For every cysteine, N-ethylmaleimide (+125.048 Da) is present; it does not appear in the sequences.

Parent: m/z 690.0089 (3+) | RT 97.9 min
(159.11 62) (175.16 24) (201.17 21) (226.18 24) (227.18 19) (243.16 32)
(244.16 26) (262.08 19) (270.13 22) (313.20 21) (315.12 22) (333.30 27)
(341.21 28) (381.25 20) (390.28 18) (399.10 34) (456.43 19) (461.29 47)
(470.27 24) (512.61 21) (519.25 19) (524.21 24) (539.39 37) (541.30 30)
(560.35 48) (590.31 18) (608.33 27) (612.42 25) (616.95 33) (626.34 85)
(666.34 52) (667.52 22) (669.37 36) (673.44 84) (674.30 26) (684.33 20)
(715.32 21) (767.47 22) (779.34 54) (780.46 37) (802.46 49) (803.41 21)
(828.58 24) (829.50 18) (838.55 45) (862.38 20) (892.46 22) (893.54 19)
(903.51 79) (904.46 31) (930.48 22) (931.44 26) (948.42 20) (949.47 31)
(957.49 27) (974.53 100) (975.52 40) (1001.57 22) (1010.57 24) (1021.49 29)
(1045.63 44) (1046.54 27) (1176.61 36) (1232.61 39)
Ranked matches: {"[Acetyl]-EKVGEVTYVELLM[Oxidation]DAEGK": "unlikely", "EK[Acetyl]VGEVTYVELLM[Oxidation]DAEGK": "unlikely"}
Localization is not certain.
Measured neutral mass: 2067.005 Da
Peak assignments for the leading candidate:
m/z 333.30: y3
m/z 519.25: y5
m/z 666.34: y6
m/z 779.34: y7
m/z 390.28: y7^2+
m/z 892.46: y8
m/z 1021.49: y9
m/z 949.47: y17^2+
m/z 399.10: b3
m/z 684.33: b6
m/z 948.42: b8
m/z 524.21: b9^2+
m/z 1176.61: b10
m/z 315.12: y3-H2O
m/z 381.25: b3-H2O
m/z 930.48: b8-H2O
m/z 931.44: b8-NH3
m/z 667.52: y6 isotope

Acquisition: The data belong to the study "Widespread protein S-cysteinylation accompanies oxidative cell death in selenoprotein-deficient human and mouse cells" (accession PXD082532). The study's record names Homo sapiens and Mus musculus. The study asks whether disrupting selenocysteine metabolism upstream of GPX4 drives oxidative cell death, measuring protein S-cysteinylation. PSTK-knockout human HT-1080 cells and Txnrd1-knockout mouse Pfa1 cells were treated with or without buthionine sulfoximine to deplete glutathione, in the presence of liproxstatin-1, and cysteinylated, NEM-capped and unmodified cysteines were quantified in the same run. Protease used: trypsin. Fragmentation: HCD; instrument: Orbitrap Fusion Lumos. Fragment m/z values are accurate only to about 0.5.